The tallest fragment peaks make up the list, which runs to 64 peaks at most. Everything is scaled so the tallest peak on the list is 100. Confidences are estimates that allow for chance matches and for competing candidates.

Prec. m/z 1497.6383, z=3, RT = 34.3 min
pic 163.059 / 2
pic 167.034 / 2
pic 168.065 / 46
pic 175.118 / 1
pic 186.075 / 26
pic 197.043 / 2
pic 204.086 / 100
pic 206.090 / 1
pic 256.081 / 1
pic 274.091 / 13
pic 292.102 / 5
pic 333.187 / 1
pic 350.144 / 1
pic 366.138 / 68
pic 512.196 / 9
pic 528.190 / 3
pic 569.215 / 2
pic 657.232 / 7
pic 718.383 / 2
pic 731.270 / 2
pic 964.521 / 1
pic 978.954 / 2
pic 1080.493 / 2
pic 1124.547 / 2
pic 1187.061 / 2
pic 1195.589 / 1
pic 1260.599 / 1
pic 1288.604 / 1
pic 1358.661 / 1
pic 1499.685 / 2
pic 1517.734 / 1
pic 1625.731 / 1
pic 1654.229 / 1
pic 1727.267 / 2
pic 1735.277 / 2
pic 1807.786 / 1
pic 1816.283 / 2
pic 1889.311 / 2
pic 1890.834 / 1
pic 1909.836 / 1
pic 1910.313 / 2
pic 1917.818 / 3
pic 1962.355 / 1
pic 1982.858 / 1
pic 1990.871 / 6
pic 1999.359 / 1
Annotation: y1 +R 175.118; y3 +TG 333.187; y7 718.383; y9 +FV 964.521; y10 +C(+57.02) 1124.547; y11 +A 1195.589; y12 +Y 1358.661; y14-NH3 1499.685; ox HexNAc-2H2O 168.065; ox HexNAc-H2O 186.075; ox HexNAc 204.086; ox HexHexNAc 366.138; ox HexHexNAcFuc 512.196; ox Hex2HexNAc 528.190; Y1(2+) 1187.061; Y2(2+) 1288.604
ID: ITPNNNGTYAC(+57.02)FVSNLATGR with an N-glycan of about 2321 Da, composition not settled [probable, 90%]
Measured neutral mass: 4489.893 Da

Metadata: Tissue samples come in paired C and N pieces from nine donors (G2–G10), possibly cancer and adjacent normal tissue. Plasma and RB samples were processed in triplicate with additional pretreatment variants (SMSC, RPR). The protease here was trypsin. Fragmentation = HCD.